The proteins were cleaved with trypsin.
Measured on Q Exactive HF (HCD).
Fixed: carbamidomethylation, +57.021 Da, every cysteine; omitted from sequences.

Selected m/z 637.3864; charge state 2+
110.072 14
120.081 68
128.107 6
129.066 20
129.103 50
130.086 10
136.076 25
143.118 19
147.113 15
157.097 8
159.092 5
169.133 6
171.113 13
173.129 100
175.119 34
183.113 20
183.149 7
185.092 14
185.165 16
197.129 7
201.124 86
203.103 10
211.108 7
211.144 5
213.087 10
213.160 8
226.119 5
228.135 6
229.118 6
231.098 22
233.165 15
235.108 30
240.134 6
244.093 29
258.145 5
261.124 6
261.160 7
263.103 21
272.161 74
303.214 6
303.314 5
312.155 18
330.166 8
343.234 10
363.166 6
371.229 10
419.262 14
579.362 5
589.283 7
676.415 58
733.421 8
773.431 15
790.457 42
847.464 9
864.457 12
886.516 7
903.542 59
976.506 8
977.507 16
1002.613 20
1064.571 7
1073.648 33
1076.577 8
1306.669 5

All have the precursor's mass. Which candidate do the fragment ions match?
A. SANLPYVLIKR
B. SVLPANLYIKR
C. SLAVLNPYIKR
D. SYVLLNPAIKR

C = SLAVLNPYIKR. b and y ions matched in the spectrum: 2 for A, 3 for B, 11 for C and 2 for D.

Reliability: 0.99
Peak assignments: 136.076 imm Y; 143.118 internal-AV-CO; 171.113 internal-AV; 173.129 a2; 175.119 y1; 183.113 b2-H2O; 185.165 internal-VL-CO; 201.124 b2; 213.160 internal-VL; 228.135 internal-LN; 261.124 internal-PY; 272.161 b3; 303.214 y2; 343.234 a4; 371.229 b4; 579.362 y4; 676.415 y5; 773.431 y6-NH3; 790.457 y6; 886.516 y7-NH3; 903.542 y7; 1002.613 y8; 1073.648 y9